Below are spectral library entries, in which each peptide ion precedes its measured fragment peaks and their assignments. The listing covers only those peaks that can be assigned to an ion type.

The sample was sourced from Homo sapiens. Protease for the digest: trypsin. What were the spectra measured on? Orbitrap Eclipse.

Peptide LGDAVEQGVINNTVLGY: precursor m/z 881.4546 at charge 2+
136.075 | 51% (immonium Y)
171.112 | 56% (b2)
182.080 | 100% (y1)
239.102 | 93% (y2)
286.139 | 37% (b3)
352.186 | 78% (y3)
357.176 | 51% (b4)
428.249 | 42% (a5)
456.245 | 58% (b5)
713.348 | 42% (b7)
770.369 | 20% (b8)
841.440 | 21% (a9)
851.430 | 21% (b9-H2O)
869.436 | 93% (b9)
872.944 | 21% (parent-NH3++)
982.522 | 72% (b10)
1096.578 | 28% (b11)
1210.610 | 19% (b12)
1293.644 | 62% (b13-H2O)
1311.652 | 27% (b13)
1410.725 | 20% (b14)
Estimated confidence: 99%